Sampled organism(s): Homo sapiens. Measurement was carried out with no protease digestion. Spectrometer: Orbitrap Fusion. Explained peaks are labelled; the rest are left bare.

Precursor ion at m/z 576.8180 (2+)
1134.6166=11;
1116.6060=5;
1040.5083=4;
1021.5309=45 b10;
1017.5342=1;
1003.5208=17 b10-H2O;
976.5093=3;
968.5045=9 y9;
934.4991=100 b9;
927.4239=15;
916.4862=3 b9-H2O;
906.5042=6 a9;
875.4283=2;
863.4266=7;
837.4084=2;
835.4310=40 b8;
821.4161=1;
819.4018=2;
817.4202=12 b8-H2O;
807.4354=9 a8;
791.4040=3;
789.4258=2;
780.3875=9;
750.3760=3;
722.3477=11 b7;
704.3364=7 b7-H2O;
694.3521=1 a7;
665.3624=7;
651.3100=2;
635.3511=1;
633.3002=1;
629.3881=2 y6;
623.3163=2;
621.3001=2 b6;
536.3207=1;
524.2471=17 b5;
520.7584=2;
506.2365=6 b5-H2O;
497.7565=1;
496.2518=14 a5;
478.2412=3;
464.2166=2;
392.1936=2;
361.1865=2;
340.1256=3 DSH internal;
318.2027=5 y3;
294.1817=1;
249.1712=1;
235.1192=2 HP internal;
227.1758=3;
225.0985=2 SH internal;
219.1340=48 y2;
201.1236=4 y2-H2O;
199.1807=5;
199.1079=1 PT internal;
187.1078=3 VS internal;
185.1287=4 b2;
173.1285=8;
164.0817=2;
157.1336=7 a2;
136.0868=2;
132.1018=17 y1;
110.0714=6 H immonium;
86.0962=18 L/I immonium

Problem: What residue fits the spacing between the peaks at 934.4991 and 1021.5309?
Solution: Spacing 87.0318 -> serine (S), residue mass 87.0320.

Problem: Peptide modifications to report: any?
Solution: None.

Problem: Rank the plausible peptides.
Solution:
#1 ALDSHPTIVSL (confidence 0.99)
Probably mixed in: ILM[Oxidation]DERTFL [z=2] - b2 227.1758, y4 536.3207, y5 665.3624, y6 780.3875, b7 875.4283, y7 927.4239, y8 1040.5083